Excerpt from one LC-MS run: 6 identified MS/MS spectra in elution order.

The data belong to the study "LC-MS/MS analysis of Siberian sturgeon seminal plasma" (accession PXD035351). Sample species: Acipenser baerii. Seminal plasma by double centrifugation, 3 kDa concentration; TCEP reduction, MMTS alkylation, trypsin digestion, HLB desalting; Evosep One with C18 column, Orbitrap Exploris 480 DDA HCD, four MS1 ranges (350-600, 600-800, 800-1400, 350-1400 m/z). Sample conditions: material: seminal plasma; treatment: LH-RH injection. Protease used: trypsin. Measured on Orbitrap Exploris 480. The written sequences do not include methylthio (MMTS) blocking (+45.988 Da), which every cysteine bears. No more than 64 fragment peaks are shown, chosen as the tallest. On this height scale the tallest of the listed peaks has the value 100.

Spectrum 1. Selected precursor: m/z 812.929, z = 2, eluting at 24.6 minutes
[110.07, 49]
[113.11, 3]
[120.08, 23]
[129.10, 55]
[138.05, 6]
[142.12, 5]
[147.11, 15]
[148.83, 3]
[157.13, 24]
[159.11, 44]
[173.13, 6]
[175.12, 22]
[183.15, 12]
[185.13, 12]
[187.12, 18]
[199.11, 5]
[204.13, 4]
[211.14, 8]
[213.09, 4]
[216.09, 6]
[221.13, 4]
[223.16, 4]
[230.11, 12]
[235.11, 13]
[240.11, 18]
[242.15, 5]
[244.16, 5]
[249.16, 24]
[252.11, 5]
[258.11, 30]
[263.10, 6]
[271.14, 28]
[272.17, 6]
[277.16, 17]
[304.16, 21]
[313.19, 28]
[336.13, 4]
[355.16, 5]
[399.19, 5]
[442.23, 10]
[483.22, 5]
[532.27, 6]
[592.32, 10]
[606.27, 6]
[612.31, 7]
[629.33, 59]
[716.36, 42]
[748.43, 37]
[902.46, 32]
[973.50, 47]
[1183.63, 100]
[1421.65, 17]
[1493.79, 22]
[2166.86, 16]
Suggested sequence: AIQEPIASVSPGQEAK
Reliability: 99%
Elemental formula: C70H117N19O25; Explained intensity: 46%; Cleavages seen: 9 of 15; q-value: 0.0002; From protein: Protein-glutamine gamma-glutamyltransferase 2 (TGL2, A0AAD8FUD1)
Fragment matches:
147.11 → y1
532.27 → y5
629.33 → y6
716.36 → y7
902.46 → y9
973.50 → y10
1183.63 → y12
592.32 → y12^2
185.13 → b2
313.19 → b3
442.23 → b4
129.10 → y1-H2O
157.13 → a2
355.16 → internal QEP
483.22 → internal PGQEA

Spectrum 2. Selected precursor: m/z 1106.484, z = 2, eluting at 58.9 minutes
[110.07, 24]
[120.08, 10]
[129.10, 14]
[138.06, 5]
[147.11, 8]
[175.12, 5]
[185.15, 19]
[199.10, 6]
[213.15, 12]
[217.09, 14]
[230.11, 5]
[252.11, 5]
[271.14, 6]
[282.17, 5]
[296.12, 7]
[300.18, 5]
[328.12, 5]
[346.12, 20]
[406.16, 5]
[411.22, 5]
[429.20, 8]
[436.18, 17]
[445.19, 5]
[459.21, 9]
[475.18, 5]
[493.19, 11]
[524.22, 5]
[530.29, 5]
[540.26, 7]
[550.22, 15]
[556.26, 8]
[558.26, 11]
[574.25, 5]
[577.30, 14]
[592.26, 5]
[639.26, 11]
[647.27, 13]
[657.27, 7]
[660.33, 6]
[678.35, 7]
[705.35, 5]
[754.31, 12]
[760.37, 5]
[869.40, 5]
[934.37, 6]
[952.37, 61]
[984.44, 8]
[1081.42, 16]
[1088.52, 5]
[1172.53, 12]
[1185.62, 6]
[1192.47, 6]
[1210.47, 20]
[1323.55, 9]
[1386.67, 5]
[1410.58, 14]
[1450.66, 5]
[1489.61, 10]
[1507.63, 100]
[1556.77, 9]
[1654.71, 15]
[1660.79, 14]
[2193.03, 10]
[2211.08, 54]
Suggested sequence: VLSEEFPSLEEPTDDEVCK
Reliability: 99%
Elemental formula: C94H146N20O37S2; Explained intensity: 47%; Cleavages seen: 10 of 18; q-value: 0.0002; From protein: Vitamin D-binding protein (GC, A0AAD8GLU4)
Fragment matches:
147.11 → y1
524.22 → y4
639.26 → y5
952.37 → y8
1081.42 → y9
1210.47 → y10
1323.55 → y11
1410.58 → y12
1507.63 → y13
754.31 → y13^2
1654.71 → y14
705.35 → b6
934.37 → y8-H2O
1192.47 → y10-H2O
1489.61 → y13-H2O
411.22 → b4-H2O
540.26 → b5-H2O
346.12 → internal SEE
406.16 → internal EEF
459.21 → internal LSEE
493.19 → internal SEEF
120.08 → imm(F)

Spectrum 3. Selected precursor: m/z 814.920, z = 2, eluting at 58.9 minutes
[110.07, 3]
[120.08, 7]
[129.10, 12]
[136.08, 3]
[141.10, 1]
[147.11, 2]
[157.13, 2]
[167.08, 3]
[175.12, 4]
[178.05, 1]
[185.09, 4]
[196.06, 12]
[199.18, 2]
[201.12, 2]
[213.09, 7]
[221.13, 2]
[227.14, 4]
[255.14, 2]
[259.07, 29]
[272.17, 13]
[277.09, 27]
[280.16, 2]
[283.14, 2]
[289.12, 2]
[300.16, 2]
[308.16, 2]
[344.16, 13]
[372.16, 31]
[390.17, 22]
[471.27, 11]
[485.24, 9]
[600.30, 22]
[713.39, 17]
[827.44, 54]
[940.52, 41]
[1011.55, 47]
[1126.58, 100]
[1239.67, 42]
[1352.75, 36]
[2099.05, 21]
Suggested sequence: EM(ox)LLDALNLEQAPR
Reliability: 99%
Elemental formula: C69H117N19O24S; Explained intensity: 80%; Cleavages seen: 10 of 13; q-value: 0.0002; From protein: Uncharacterized protein (EOD39_19357, A0A444UYH2)
Fragment matches:
175.12 → y1
272.17 → y2
471.27 → y4
713.39 → y6
827.44 → y7
940.52 → y8
1011.55 → y9
1126.58 → y10
1239.67 → y11
1352.75 → y12
277.09 → b2
390.17 → b3
255.14 → y2-NH3
213.09 → b2-CH4SO
259.07 → b2-H2O
372.16 → b3-H2O
485.24 → b4-H2O

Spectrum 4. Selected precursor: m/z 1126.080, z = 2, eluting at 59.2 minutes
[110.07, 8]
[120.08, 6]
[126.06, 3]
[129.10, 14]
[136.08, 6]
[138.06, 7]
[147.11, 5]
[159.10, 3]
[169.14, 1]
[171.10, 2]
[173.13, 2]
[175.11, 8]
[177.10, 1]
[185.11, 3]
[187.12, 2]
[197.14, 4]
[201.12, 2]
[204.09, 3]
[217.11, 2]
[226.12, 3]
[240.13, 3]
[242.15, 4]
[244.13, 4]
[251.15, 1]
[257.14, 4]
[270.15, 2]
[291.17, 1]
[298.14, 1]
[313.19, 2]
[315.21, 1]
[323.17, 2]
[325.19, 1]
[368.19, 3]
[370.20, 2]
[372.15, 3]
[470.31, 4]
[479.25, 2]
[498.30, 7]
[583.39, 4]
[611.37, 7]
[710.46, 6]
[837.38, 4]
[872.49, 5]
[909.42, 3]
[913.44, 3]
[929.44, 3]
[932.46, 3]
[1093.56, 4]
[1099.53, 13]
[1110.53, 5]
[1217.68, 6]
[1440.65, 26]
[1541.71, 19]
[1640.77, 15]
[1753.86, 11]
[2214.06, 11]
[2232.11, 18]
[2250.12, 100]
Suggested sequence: KGAQIIVTPEDGIYGWSFNR
Reliability: 90%
Elemental formula: C103H155N27O30; Explained intensity: 30%; Cleavages seen: 6 of 19; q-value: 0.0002; From protein: Pantetheinase (EOD39_10749, A0A662YUQ4)
Fragment matches:
929.44 → y7
1099.53 → y9
1440.65 → y12
1541.71 → y13
1640.77 → y14
1753.86 → y15
498.30 → b5
710.46 → b7
368.19 → b4-NH3
470.31 → a5
313.19 → internal AQI
120.08 → imm(F)
136.08 → imm(Y)

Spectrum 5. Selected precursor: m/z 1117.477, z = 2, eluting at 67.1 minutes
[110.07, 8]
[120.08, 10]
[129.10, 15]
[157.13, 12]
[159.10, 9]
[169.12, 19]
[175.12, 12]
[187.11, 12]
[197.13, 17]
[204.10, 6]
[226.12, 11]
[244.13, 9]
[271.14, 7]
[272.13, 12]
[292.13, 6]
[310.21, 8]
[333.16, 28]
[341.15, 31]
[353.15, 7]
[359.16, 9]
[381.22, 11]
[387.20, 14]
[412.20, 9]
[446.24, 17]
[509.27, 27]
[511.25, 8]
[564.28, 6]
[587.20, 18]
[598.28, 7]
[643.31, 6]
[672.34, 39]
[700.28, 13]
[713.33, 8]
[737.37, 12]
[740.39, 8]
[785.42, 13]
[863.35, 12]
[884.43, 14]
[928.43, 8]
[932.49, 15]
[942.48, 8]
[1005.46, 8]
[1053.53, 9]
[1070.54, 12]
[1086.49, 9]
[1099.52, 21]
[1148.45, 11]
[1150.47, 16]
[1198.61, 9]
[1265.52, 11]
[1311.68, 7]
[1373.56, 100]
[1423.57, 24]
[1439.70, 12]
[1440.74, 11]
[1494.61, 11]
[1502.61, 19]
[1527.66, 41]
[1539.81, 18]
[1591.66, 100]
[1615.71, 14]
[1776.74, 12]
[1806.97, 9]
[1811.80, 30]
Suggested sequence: DGVSVANPAGTDWTYLSM(ox)CGK
Reliability: 99%
Elemental formula: C94H144N24O33S3; Explained intensity: 35%; Cleavages seen: 9 of 20; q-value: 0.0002
Fragment matches:
587.20 → y5
700.28 → y6
863.35 → y7
1150.47 → y9
1423.57 → y12
1494.61 → y13
1591.66 → y14
1776.74 → y16
359.16 → b4
643.31 → b7
187.11 → y2-NH3
1527.66 → y14-CH4SO
1811.80 → y17-CH4SO
341.15 → b4-H2O
511.25 → b6-H2O
226.12 → internal PAG
564.28 → internal WTYL

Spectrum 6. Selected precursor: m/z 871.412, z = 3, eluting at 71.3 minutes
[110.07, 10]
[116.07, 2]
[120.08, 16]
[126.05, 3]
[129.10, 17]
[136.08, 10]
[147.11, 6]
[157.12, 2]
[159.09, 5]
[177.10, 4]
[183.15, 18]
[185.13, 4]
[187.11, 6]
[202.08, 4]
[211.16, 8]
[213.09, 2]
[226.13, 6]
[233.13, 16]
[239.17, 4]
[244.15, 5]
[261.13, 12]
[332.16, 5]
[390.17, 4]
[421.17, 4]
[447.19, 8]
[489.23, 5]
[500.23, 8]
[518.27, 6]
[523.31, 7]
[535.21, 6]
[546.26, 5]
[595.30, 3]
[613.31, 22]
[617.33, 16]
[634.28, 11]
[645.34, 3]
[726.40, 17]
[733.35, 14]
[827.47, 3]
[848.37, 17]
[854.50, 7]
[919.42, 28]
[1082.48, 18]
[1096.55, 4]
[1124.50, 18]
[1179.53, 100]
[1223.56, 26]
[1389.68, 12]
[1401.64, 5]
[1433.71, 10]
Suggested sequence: DSMSSVKPYEVPIPYADVVNPCR
Reliability: 90%
Elemental formula: C114H178N28O36S3; Explained intensity: 55%; Cleavages seen: 10 of 22; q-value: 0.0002; From protein: Dipeptidase (EOD39_3077, A0A444TWH6)
Fragment matches:
421.17 → y3
535.21 → y4
634.28 → y5
733.35 → y6
848.37 → y7
919.42 → y8
1082.48 → y9
1179.53 → y10
1389.68 → y12
1124.50 → b10
1223.56 → b11
1433.71 → b13
1096.55 → b20^2
489.23 → b9-H2O^2
332.16 → internal PYA
390.17 → internal PYE
447.19 → internal PYAD
136.08 → imm(Y)